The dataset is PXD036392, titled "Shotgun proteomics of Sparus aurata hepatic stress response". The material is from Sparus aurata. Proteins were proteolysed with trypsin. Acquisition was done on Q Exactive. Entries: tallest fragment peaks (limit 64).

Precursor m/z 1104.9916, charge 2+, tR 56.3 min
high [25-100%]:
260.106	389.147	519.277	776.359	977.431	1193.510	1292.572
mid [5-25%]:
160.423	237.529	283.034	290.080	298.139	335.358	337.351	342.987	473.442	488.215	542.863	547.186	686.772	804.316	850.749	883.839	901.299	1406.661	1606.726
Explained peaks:
ion	m/z
y5	519.277
y7	776.359
y9	977.431
y11	1193.510
y12	1292.572
y15	1606.726
b2	260.106
b3	389.147
b4	488.215
b7	804.316
int C[+57.0215]E	290.080
Best match: VC[+57.0215]EVDSNIVSESNPC[+57.0215]PSTSK
Reliability: confident, 99%
Elemental formula: C88H145N25O37S2
Calculated monoisotopic mass: 2207.9675 Da
Precursor mass error: +0.5 ppm
Intensity explained: 71%
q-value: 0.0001
Protein match: SUEL-type lectin domain-containing protein (LOC115584335, A0A671U3B8)
Protein's organism: Sparus aurata
Observed mass: 2207.969 Da
Residues whose order the peaks leave open: V1-C2, S6-N7, S10-E11, S12-N13, P14-C15, P16-K20